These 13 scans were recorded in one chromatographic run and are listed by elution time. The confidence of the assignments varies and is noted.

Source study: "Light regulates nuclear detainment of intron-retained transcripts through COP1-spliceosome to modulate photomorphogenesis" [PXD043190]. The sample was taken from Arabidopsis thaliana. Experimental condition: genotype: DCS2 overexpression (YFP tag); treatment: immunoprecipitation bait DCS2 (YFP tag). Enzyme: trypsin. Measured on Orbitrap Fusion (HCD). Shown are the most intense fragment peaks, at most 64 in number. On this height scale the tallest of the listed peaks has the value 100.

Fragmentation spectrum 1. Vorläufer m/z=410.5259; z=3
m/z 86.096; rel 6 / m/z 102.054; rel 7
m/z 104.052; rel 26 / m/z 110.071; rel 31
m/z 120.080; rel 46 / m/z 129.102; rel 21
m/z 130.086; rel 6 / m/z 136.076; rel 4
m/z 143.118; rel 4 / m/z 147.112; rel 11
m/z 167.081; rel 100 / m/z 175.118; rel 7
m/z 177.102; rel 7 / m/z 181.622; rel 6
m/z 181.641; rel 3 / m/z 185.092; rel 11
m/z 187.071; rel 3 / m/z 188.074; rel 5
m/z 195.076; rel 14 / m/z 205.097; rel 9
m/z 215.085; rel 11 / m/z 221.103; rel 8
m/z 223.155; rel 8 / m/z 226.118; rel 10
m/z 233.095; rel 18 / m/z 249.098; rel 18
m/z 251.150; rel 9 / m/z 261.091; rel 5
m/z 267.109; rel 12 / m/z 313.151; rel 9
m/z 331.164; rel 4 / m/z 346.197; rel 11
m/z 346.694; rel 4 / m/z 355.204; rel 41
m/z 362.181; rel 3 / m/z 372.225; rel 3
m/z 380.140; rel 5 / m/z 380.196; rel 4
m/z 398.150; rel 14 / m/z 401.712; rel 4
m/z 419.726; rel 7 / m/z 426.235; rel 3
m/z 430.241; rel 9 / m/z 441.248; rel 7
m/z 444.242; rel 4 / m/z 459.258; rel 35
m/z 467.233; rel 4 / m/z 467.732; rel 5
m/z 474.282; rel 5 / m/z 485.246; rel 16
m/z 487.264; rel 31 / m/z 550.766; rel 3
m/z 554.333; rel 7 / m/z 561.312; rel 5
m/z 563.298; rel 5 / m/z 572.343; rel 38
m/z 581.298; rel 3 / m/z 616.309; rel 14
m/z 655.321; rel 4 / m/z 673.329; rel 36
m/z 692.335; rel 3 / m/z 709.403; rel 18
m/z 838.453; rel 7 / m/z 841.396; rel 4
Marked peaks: y1 +K = 147.11 | y3 +D(-18.01)K = 372.23 | y4 +S = 459.26 | y5 +L = 572.34 | y6 +H = 709.40 | y6^2+ = 355.20 | y7 +E = 838.45 | y7^2+ = 419.73 | y8^2+ +M = 485.25 | y9^2+ +M = 550.77 | b2 +EM = 261.09 | y1-H2O = 129.10 | y1-NH3 = 130.09 | y4-H2O = 441.25 | y5-H2O = 554.33 | y6-H2O^2+ = 346.20 | y6-NH3^2+ = 346.69 | a1 = 102.05 | a2 = 233.10 | int SD(-18.01)K = 313.15 | int EHL-H2O = 362.18 | int MEH-H2O = 380.14 | int EHL = 380.20 | int MEH = 398.15 | int LSD(-18.01)K = 426.24 | Imm-L/I = 86.10 | Imm-M = 104.05 | Imm-H = 110.07
Peptide: EMMEHLSD(-18.01)KK
Conf.: 0.75
Other contenders: EMMEHLS(-18.01)DKK (0.15)
Organism: Arabidopsis thaliana

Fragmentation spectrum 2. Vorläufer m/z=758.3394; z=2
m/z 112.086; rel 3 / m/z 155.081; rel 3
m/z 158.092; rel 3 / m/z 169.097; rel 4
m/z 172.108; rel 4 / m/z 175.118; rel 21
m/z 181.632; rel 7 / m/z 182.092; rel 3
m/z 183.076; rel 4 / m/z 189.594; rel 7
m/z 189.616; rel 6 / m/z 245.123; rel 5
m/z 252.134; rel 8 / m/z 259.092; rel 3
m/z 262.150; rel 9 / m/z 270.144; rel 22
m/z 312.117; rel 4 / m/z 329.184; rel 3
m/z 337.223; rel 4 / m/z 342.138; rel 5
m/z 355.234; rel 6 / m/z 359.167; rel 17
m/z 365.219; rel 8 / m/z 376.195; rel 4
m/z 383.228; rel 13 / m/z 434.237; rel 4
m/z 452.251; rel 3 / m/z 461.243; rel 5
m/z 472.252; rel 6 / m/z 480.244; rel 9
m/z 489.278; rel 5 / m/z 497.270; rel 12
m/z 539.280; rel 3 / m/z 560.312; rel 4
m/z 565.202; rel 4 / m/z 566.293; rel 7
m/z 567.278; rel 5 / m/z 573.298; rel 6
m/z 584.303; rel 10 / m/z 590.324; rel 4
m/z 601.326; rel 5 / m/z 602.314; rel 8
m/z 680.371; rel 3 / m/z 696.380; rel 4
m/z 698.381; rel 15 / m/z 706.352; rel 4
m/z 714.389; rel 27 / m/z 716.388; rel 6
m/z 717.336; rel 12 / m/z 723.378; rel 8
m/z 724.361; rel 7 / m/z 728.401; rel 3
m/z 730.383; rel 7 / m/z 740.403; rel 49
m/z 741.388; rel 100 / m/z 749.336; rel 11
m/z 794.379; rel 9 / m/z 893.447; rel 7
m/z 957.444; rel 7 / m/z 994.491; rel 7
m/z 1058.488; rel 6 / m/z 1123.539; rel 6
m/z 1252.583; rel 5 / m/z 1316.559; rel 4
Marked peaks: y1 +R = 175.12 | y4 +TAN = 461.24 | y5 +V = 560.31 | y7 +SM(+15.99) = 794.38 | y8 +Y = 957.44 | y9 +T = 1058.49 | y1-NH3 = 158.09 | y7-CH4SO = 730.38 | y8-CH4SO = 893.45 | y9-CH4SO = 994.49 | y10-CH4SO = 1123.54 | b2-H2O = 182.09 | b2-NH3 = 183.08 | b3-NH3 = 312.12 | a2 = 172.11 | parent-H2O^2+ = 749.34 | Imm-R-NH3 = 112.09
Peptide: QAEETYSM(+15.99)VTANR
Conf.: 0.90
Organism: Arabidopsis thaliana; Order not fixed by the main ion series: Q1-E4, S7-M8, T10-N12

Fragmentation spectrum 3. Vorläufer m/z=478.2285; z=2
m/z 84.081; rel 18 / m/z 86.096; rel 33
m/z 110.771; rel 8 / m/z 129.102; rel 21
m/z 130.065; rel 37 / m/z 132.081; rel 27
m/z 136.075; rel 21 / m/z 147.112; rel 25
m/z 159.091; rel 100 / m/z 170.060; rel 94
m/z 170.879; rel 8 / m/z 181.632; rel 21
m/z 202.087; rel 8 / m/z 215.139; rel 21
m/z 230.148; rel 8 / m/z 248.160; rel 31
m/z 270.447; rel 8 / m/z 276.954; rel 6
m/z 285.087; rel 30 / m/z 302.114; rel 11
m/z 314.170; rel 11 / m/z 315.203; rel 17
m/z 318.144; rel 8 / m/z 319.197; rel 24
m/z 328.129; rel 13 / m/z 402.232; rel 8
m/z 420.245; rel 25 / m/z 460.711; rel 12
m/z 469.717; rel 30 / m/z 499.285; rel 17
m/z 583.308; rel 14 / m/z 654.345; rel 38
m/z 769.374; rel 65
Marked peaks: y1 +K = 147.11 | y2 +T = 248.16 | y3 +A = 319.20 | y4 +T = 420.25 | y5 +Y = 583.31 | y6 +A = 654.35 | y7 +D = 769.37 | b2 +WD = 302.11 | y1-H2O = 129.10 | y2-H2O = 230.15 | y4-H2O = 402.23 | parent-NH3^2+ = 469.72 | Imm-K-NH3 = 84.08 | Imm-Y = 136.08 | Imm-W = 159.09
Peptide: WDAYTATK
Conf.: 0.99
Organism: Arabidopsis thaliana; Order not fixed by the main ion series: none

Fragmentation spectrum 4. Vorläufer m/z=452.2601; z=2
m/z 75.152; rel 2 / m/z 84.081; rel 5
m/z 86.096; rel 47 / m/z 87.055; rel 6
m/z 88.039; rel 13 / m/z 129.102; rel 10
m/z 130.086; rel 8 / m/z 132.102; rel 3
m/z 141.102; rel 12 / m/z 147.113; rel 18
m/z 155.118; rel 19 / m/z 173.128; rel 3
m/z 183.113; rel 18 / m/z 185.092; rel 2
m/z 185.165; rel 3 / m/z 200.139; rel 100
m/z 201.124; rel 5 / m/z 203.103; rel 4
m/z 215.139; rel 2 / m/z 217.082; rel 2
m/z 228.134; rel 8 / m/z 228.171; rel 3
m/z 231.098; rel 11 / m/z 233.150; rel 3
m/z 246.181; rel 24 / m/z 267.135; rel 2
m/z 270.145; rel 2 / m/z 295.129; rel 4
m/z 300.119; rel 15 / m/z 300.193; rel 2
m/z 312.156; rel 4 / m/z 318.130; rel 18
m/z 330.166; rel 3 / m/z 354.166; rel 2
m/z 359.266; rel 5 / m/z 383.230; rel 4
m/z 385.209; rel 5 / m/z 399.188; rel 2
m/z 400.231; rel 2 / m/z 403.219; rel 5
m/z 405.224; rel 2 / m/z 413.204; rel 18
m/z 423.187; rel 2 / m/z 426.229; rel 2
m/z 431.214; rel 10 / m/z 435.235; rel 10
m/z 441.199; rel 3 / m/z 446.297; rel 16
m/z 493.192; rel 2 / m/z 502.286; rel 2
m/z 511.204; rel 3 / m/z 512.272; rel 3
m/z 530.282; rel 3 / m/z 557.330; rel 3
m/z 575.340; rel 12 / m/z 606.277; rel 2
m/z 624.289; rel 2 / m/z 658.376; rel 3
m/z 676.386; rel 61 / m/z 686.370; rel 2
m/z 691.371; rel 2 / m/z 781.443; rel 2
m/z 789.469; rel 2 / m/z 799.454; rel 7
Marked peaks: y1 +K = 147.11 | y2 +V = 246.18 | y3 +I = 359.27 | y4 +S = 446.30 | y5 +E = 575.34 | y6 +T = 676.39 | y7 +I = 789.47 | b2 +NI = 228.13 | y1-H2O = 129.10 | y1-NH3 = 130.09 | y2-H2O = 228.17 | y4-NH3^2+ = 215.14 | y5-H2O = 557.33 | y6-H2O = 658.38 | b3-NH3 = 312.16 | b4-NH3 = 441.20 | a1 = 87.06 | a2 = 200.14 | int SI-CO = 173.13 | int SI-H2O = 183.11 | int SI = 201.12 | int TE-CO = 203.10 | int ES = 217.08 | int TE = 231.10 | int TES-H2O = 300.12 | int SIV = 300.19 | int TES = 318.13 | int ESI = 330.17 | int ITES = 431.21 | Imm-K-NH3 = 84.08 | Imm-L/I = 86.10
Peptide: NITESIVK
Conf.: 0.99
Organism: Arabidopsis thaliana; Order not fixed by the main ion series: none

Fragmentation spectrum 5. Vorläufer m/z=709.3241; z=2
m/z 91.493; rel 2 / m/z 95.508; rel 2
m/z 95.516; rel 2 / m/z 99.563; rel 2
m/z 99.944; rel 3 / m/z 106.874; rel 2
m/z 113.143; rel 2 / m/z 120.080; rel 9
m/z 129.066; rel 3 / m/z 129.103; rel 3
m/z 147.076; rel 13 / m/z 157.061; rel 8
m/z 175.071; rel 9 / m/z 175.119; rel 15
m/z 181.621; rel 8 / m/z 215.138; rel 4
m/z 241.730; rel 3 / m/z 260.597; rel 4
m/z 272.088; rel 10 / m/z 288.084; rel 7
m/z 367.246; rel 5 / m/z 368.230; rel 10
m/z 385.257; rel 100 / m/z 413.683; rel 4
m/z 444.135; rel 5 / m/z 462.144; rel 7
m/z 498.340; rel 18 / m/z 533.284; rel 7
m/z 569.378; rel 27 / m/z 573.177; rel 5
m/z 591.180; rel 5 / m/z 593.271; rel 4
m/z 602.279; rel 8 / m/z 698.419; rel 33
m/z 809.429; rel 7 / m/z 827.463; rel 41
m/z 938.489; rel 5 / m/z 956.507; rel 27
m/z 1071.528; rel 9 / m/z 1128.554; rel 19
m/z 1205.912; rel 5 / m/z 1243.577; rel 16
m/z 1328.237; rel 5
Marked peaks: y1 +R = 175.12 | y3 +PL = 385.26 | y4 +I = 498.34 | y5 +A = 569.38 | y6 +E = 698.42 | y7 +E = 827.46 | y8 +E = 956.51 | y9 +D = 1071.53 | y10 +G = 1128.55 | y11 +D = 1243.58 | b2 +SS = 175.07 | b5 +DGD = 462.14 | y3-H2O = 367.25 | y3-NH3 = 368.23 | y8-H2O = 938.49 | b2-H2O = 157.06 | b3-H2O = 272.09 | b5-H2O = 444.14 | b6-H2O = 573.18 | a2 = 147.08 | int DGD = 288.08
Peptide: SSDGDEEEAIPLR
Conf.: 0.99
Order not fixed by the main ion series: P11-L12

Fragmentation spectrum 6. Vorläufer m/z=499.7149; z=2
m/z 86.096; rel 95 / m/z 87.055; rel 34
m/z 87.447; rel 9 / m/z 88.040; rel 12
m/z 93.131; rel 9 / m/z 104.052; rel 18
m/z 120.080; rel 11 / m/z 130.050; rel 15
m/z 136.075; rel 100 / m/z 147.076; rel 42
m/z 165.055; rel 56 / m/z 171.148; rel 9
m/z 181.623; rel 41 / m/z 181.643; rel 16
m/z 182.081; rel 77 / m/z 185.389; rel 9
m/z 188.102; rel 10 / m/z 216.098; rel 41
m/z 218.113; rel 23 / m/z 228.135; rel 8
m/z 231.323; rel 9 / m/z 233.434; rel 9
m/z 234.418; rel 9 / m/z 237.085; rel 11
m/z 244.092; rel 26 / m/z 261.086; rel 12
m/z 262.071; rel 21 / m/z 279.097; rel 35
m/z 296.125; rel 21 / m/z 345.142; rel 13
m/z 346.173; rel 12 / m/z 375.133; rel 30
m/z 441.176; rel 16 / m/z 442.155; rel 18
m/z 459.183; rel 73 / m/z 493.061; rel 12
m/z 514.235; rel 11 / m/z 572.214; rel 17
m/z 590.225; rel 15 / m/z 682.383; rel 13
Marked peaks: y1 +Y = 182.08 | y2 +N = 296.13 | b2 +NT = 216.10 | b4 +NE = 459.18 | b5 +M = 590.23 | y2-NH3 = 279.10 | b4-H2O = 441.18 | b4-NH3 = 442.16 | b5-H2O = 572.21 | a1 = 87.06 | a2 = 188.10 | int LN = 228.14 | int NE = 244.09 | int TNE = 345.14 | int NEM = 375.13 | Imm-L/I = 86.10 | Imm-M = 104.05 | Imm-Y = 136.08
Peptide: NTNEMLNY
Conf.: 0.99
Order not fixed by the main ion series: N1-T2, N3-E4

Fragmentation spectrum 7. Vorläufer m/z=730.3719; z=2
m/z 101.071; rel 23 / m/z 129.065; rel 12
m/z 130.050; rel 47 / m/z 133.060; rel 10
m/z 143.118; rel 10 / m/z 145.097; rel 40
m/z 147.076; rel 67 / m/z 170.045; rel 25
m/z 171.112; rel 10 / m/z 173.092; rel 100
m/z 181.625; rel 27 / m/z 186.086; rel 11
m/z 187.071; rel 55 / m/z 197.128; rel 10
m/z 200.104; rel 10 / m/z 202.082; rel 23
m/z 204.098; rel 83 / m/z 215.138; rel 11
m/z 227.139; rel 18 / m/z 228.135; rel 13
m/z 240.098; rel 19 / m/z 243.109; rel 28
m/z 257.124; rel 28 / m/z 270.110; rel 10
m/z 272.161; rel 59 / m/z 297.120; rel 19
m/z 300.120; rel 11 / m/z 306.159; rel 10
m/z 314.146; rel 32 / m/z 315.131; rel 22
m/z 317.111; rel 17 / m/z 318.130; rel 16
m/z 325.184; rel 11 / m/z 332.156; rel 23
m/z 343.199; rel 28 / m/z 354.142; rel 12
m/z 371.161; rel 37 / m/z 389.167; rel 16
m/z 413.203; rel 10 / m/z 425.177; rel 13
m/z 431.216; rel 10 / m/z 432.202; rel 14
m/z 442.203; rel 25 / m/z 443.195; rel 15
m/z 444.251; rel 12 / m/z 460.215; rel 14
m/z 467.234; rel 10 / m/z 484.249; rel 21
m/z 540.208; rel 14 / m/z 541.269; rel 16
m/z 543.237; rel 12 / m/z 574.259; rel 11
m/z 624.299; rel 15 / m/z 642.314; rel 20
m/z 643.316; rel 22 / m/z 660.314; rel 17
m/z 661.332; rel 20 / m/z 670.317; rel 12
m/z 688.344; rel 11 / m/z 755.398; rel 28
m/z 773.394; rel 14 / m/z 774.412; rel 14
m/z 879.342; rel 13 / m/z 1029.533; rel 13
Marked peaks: y1 +Q = 147.08 | y2 +G = 204.10 | y3 +Q = 332.16 | y4 +Q = 460.22 | y5 +N = 574.26 | b2 +TA = 173.09 | b3 +V = 272.16 | b4 +A = 343.20 | b5 +T = 444.25 | b7 +DT = 660.31 | y1-H2O = 129.07 | y1-NH3 = 130.05 | y2-H2O = 186.09 | y2-NH3 = 187.07 | y3-H2O = 314.15 | y3-NH3 = 315.13 | y4-H2O = 442.20 | y6-NH3 = 670.32 | b4-H2O = 325.18 | b7-H2O = 642.31 | b8-H2O = 755.40 | a2 = 145.10 | int AV-CO = 143.12 | int AV = 171.11 | int TI-H2O = 197.13 | int TI = 215.14 | int LN = 228.14 | int NQ = 243.11 | int QQ = 257.12 | int TDT-H2O = 300.12 | int TDT = 318.13 | int ATDT = 389.17 | int TDTI = 431.22 | int LNQQ = 484.25 | Imm-Q = 101.07
Peptide: TAVATDTILNQQGQ
Conf.: 0.99
Organism: Arabidopsis thaliana; Order not fixed by the main ion series: T1-A2, D6-T7

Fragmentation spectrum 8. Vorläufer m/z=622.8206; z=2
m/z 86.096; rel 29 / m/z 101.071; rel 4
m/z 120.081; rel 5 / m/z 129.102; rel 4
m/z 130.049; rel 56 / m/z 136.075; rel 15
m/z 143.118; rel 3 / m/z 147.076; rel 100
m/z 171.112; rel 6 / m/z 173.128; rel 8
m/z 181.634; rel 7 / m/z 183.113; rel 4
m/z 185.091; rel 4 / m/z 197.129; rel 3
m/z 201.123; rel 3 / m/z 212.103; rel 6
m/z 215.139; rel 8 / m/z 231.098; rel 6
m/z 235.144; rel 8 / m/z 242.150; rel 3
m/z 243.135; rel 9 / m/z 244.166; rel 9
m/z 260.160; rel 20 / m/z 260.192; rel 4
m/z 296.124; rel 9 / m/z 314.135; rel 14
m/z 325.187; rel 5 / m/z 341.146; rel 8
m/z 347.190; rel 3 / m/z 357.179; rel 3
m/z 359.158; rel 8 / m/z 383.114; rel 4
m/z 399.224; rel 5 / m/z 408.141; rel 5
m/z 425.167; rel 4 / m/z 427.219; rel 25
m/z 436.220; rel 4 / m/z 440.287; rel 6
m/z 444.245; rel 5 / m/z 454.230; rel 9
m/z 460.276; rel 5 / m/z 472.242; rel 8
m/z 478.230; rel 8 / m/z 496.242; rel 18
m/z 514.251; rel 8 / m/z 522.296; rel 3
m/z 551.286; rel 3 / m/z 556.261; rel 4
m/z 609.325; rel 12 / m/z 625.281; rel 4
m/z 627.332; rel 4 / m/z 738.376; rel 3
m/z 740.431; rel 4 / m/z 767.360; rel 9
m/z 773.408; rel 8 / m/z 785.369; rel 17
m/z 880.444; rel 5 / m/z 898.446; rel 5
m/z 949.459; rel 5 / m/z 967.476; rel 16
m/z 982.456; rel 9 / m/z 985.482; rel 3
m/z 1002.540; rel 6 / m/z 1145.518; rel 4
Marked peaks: y1 +Q = 147.08 | y2 +I = 260.16 | y3 +S = 347.19 | y4 +L = 460.28 | y7 +PSE = 773.41 | b2 +IG = 171.11 | b3 +A = 242.15 | b5 +TE = 472.24 | b8 +PSE = 785.37 | b9 +L = 898.45 | b10 +S = 985.48 | y1-NH3 = 130.05 | y2-NH3 = 243.14 | b4-H2O = 325.19 | b5-H2O = 454.23 | b6-H2O = 551.29 | b8-H2O = 767.36 | b9-H2O = 880.44 | b10-H2O = 967.48 | a2 = 143.12 | a5 = 444.25 | int LS-CO = 173.13 | int LS-H2O = 183.11 | int PS = 185.09 | int LS = 201.12 | int TE = 231.10 | int EPS-H2O = 296.12 | int EPS = 314.14 | int GATE = 359.16 | int PSEL = 427.22 | int PSELS = 514.25 | int PSELSI = 627.33 | Imm-L/I = 86.10 | Imm-Q = 101.07
Peptide: IGATEPSELSIQ
Conf.: 0.99
Organism: Arabidopsis thaliana; Order not fixed by the main ion series: I1-G2, T4-E5, P6-E8

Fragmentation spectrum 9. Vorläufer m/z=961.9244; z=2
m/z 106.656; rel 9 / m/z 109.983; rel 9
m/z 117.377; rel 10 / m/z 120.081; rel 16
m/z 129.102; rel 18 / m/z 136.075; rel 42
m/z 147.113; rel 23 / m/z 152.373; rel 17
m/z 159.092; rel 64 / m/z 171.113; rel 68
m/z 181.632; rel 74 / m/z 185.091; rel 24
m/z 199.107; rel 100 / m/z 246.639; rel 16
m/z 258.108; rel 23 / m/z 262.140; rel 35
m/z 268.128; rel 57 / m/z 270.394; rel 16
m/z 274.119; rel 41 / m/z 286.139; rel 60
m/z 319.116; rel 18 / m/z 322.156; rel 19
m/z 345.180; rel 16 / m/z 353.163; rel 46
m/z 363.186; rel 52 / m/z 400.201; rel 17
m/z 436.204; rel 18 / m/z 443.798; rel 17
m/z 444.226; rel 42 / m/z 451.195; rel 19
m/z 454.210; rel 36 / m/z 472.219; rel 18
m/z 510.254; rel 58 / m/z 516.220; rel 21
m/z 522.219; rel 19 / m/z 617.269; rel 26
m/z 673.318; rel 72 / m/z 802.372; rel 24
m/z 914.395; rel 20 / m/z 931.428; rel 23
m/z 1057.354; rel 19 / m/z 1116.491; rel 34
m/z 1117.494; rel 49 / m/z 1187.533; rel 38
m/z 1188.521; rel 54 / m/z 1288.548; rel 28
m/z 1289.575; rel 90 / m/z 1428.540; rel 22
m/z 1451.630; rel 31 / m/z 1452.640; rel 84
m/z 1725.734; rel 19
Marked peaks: y1 +K = 147.11 | y2 +D = 262.14 | y3 +T = 363.19 | y4 +F = 510.25 | y5 +Y = 673.32 | y9 = 1116.49 | y10 +A = 1187.53 | y12 +YT = 1451.63 | b2 +TP = 199.11 | b3 +S = 286.14 | b4 +W = 472.22 | y1-H2O = 129.10 | y3-H2O = 345.18 | b3-H2O = 268.13 | b4-H2O = 454.21 | b5-H2O = 617.27 | a2 = 171.11 | a4 = 444.23 | int PS = 185.09 | int EQ = 258.11 | int SW = 274.12 | int WYT = 451.20 | Imm-F = 120.08 | Imm-Y = 136.08 | Imm-W = 159.09
Peptide: TPSWYTAGEQEYFTDK
Conf.: 0.99
Order not fixed by the main ion series: T1-P2, Y5-T6, G8-E11

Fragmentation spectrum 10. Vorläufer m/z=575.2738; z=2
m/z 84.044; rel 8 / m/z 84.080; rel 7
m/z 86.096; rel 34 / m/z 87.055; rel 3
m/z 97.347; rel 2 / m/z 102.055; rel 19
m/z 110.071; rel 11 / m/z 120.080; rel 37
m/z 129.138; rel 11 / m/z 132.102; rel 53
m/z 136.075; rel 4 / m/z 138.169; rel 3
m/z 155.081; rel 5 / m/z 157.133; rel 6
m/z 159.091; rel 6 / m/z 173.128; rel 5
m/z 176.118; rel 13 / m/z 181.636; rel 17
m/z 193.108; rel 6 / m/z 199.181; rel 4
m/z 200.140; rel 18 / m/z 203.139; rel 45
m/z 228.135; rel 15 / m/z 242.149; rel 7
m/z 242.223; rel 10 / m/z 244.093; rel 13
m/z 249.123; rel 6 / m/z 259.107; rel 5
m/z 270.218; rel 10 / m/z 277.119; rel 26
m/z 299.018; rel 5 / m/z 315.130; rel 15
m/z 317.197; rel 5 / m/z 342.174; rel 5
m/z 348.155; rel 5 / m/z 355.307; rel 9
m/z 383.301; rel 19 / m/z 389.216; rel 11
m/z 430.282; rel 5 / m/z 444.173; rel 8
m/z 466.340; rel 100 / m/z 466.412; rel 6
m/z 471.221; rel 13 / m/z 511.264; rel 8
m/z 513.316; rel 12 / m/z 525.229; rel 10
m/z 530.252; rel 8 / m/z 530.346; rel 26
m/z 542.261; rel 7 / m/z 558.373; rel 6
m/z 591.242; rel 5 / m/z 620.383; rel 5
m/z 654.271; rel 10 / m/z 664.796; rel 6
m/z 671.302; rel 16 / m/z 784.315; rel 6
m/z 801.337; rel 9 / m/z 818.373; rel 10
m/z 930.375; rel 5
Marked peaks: y1 +L = 132.10 | y2 +A = 203.14 | b2 +NL = 228.14 | b3 +N = 342.17 | b4 +E = 471.22 | b5 +A = 542.26 | b6 +E = 671.30 | b7 +F = 818.37 | b5-NH3 = 525.23 | b6-NH3 = 654.27 | b7-NH3 = 801.34 | b8-NH3 = 930.38 | a1 = 87.06 | a2 = 200.14 | int NEA = 315.13 | int AEF = 348.16 | int NEAE = 444.17 | Imm-E-H2O = 84.04 | Imm-L/I = 86.10 | Imm-E = 102.06 | Imm-F = 120.08
Peptide: NLNEAEFEAL
Conf.: 0.99
Organism: Arabidopsis thaliana; Order not fixed by the main ion series: N1-L2

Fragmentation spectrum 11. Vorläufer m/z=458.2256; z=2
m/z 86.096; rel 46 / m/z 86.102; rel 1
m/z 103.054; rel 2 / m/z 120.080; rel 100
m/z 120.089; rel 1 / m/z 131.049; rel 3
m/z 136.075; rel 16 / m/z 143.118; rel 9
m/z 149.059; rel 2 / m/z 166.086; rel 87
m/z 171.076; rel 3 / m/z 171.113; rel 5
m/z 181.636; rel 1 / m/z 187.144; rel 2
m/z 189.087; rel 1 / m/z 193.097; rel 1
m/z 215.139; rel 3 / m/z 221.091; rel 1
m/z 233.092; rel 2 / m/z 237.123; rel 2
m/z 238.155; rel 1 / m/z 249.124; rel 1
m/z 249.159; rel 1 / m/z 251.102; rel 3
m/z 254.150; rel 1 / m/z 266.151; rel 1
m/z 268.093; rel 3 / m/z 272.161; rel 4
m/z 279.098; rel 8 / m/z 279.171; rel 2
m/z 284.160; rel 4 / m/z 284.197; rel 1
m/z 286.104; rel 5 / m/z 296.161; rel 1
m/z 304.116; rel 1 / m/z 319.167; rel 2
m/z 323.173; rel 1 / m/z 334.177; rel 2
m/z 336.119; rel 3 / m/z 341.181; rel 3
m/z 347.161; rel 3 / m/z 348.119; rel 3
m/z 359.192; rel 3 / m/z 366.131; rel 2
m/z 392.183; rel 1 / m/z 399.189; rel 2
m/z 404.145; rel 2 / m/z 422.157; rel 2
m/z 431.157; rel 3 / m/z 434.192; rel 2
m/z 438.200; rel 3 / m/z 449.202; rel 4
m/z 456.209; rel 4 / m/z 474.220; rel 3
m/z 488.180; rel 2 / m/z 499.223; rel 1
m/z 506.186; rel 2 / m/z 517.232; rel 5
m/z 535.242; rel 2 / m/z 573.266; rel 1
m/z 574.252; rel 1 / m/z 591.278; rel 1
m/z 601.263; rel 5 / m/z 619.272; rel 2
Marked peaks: y1 +F = 166.09 | y2 +I = 279.17 | b2 +YD = 279.10 | b3 +S = 366.13 | b3-H2O = 348.12 | b6-H2O = 619.27 | a2 = 251.10 | int LG-CO = 143.12 | int ST-H2O = 171.08 | int LG = 171.11 | int TL-CO = 187.14 | int ST = 189.09 | int TL = 215.14 | int TLG-H2O = 254.15 | int TLG = 272.16 | int LGI = 284.20 | int DST-H2O = 286.10 | int DST = 304.12 | int STLG = 359.19 | Imm-L/I = 86.10 | Imm-F = 120.08 | Imm-Y = 136.08
Peptide: YDSTLGIF
Conf.: 0.80
Other contenders: something else (0.20)

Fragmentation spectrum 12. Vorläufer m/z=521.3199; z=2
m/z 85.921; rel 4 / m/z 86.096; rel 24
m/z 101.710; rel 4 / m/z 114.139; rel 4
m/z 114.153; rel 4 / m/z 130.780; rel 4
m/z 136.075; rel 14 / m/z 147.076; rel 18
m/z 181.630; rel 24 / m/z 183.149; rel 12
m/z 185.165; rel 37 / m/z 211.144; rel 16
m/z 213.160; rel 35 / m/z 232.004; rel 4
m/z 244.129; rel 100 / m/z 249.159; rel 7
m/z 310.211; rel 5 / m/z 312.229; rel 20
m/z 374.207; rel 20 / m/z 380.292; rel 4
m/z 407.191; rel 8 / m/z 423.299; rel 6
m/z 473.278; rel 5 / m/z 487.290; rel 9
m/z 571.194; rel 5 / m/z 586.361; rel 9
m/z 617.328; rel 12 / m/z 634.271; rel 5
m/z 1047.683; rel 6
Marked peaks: y1 +Q = 147.08 | y2 +P = 244.13 | y3 +Y = 407.19 | y5 +PL = 617.33 | b2 +LV = 213.16 | b3 +V = 312.23 | a2 = 185.17 | int LP-CO = 183.15 | int LP = 211.14 | int VLP = 310.21 | int PLY = 374.21 | int VLPL = 423.30 | int LPLY = 487.29 | Imm-L/I = 86.10 | Imm-Y = 136.08
Peptide: LVVLPLYPQ
Conf.: 0.99
Order not fixed by the main ion series: L1-V2, P5-L6

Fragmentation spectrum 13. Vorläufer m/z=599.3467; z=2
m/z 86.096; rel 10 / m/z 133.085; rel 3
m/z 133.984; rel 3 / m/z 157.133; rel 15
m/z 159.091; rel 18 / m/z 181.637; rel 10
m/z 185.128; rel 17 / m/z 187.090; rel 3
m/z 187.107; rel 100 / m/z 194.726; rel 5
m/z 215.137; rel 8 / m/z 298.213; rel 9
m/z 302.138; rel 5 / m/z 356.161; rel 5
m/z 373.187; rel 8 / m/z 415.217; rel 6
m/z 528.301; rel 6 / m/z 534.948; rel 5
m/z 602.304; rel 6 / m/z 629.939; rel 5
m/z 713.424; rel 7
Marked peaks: y4 = 415.22 | y5 +I = 528.30 | b2 +VS = 187.11 | b3 +W = 373.19 | y2-H2O = 185.13 | int ALL = 298.21 | Imm-L/I = 86.10 | Imm-W = 159.09
Peptide: VSWALLIDPAL
Conf.: 0.75
Other contenders: something else (0.25)